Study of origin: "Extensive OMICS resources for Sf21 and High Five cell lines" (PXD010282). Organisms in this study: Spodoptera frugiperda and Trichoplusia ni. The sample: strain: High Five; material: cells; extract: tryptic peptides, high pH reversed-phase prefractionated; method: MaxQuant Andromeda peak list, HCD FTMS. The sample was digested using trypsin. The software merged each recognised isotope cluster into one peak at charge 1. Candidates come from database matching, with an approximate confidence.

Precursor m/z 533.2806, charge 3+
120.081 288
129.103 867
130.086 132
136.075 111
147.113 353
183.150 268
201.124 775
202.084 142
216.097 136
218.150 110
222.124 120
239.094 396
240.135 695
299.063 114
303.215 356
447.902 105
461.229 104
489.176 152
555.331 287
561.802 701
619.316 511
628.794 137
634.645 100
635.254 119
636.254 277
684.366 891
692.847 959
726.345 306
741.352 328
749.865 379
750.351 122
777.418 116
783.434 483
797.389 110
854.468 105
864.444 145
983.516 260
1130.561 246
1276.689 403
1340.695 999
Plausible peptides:
1) EKPLM(ox)EAVESHLAK, 99%
Formula: C69H116N18O23S | Calculated monoisotopic mass: 1596.8181 Da | Mass error: +1.1 ppm | Protein match: RNA helicase (LOC113498669, A0A7E5W1T2) | Position in protein: 395-408 | Species: Trichoplusia ni | Precursor neutral mass: 1596.820 Da | Order taken from the database: E1-K2, P3-M5, H11-L12
Fragment annotation: 129.103 is y1-H2O, 130.086 is y1-NH3, 147.113 is y1, 201.124 is y2-NH3, 218.150 is y2, 240.135 is b2-H2O, 555.331 is y5, 684.366 is y6, 726.345 is b6-H2O, 783.434 is y7, 797.389 is b7-H2O, 854.468 is y8, 983.516 is y9, 1130.561 is b10, 1276.689 is y12-CH4SO, 1340.695 is y12